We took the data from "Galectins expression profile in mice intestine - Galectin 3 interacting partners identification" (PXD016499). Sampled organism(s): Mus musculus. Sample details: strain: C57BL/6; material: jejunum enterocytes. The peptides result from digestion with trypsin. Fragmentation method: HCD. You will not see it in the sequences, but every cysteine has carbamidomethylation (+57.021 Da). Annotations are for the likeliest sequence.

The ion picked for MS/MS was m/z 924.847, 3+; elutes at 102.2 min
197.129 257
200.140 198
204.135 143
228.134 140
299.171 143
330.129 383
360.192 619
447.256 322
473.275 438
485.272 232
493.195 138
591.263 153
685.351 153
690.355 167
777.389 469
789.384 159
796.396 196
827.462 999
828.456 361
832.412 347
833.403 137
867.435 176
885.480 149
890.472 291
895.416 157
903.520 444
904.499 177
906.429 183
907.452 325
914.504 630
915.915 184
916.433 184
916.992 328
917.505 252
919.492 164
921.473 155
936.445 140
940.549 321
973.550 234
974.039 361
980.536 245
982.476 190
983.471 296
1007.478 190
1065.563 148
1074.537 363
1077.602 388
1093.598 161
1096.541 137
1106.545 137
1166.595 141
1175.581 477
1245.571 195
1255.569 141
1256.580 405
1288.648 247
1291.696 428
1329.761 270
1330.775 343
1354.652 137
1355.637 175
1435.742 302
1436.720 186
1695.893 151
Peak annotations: 827.462: y8, 1077.602: y10, 916.992: b16(2+), 447.256: y4, 940.549: y9, 980.536: b9, 973.550: b17(2+), 796.396: b7, 867.435: b8, 1093.598: b10, 1695.893: b15, 1065.563: b19(2+)
Best match: RWLPAGDALLQM[Oxidation]ITIHLPSPVTAQK (90%)
PTMs: oxidation on M12
Theoretical neutral mass: 2771.5156 Da
Explained intensity: 22%
Bonds covered: 9 of 24
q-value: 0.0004
Order not shown by the fragments: R1-D7, Q11-I15, P18-S19, P20-V21, T22-K25